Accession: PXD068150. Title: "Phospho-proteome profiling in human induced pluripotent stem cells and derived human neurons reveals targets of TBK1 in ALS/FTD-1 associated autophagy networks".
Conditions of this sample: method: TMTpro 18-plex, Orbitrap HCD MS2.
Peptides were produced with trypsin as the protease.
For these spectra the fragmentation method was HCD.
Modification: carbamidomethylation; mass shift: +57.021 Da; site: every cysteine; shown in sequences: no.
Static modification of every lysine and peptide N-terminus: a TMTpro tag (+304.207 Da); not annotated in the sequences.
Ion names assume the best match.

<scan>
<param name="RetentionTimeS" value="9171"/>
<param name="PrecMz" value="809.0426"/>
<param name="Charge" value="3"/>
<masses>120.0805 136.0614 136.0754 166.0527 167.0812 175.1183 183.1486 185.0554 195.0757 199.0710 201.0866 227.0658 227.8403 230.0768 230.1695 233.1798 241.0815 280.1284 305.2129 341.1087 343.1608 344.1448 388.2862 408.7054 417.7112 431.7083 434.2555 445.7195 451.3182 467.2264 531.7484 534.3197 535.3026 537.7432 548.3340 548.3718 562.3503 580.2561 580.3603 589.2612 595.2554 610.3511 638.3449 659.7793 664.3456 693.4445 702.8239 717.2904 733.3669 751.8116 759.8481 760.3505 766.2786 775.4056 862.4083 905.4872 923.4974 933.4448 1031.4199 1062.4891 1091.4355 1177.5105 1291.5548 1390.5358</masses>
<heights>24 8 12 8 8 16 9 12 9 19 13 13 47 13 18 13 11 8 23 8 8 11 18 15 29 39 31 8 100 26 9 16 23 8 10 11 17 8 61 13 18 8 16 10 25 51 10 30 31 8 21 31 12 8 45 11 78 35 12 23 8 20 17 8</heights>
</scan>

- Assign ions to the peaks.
  201.0866 internal EA
230.0768 internal DN
305.2129 cleaved tag
343.1608 internal DNL
344.1448 internal LDD
434.2555 b1
451.3182 y1
535.3026 b2
562.3503 y2-H2O
580.3603 y2
664.3456 b3
693.4445 y3
733.3669 y10^2+
862.4083 b5-H3PO4
905.4872 y5-H2O
923.4974 y5
933.4448 b6-H3PO4
1031.4199 b6
1062.4891 b7-H3PO4
1177.5105 b8-H3PO4
1291.5548 b9-H3PO4

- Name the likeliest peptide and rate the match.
  * ETES(+79.97)EAEDNLDDLEK: 99%

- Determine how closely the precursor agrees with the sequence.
  The deviation from the calculated m/z of 809.0432 is -0.8 ppm.

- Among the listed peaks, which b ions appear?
  b1, b2, b3 and b6.

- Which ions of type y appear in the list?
  y1, y2, y3, y5 and y10.